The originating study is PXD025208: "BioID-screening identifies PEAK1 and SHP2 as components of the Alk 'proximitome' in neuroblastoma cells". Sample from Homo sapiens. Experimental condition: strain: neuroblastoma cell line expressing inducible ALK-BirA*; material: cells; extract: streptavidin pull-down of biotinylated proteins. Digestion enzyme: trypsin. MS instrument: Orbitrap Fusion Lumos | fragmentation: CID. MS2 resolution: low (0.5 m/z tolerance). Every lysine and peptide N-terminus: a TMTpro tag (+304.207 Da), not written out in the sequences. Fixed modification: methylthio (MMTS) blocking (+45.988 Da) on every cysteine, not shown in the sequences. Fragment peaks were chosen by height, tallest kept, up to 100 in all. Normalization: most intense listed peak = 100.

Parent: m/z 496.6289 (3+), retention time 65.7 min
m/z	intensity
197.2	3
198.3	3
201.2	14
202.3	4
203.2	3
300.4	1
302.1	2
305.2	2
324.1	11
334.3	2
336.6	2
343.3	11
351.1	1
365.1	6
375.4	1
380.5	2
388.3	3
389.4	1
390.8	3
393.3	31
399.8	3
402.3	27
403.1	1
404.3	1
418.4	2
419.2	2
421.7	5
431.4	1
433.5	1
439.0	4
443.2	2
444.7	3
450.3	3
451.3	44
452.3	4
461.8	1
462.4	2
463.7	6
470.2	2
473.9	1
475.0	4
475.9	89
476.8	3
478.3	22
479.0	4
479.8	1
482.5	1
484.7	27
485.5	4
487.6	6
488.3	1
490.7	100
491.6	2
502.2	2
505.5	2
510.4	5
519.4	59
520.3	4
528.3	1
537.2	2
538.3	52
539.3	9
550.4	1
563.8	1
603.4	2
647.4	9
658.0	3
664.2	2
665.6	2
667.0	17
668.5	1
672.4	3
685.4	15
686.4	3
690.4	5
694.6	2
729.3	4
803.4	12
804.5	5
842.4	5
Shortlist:
  NPSSLFSK [99%]
Modifications: only the fixed ones | Formula: C55[13C]14H112N12[15N]4O19 | Precursor mass error: +0.5 ppm | Matched intensity: 66% | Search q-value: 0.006 | Organism: Homo sapiens | Observed mass: 1486.865 Da
Fragment matches: precursor-18^3+ = 490.7 | b(6)^2+ = 475.9 | b(7)^2+ = 519.4 | y(2) = 538.3 | y(1) = 451.3 | b(5)-18^2+ = 393.3 | b(5)^2+ = 402.3 | y(3) = 685.4 | b(5) = 803.4 | y(3)^2+ = 343.3 | y(2) 13C = 539.3 | b(5) 13C = 804.5 | b(4) = 690.4 | y(1) 13C = 452.3 | b(4)-18 = 672.4 | y(3) 13C = 686.4 | y(4)^2+ = 399.8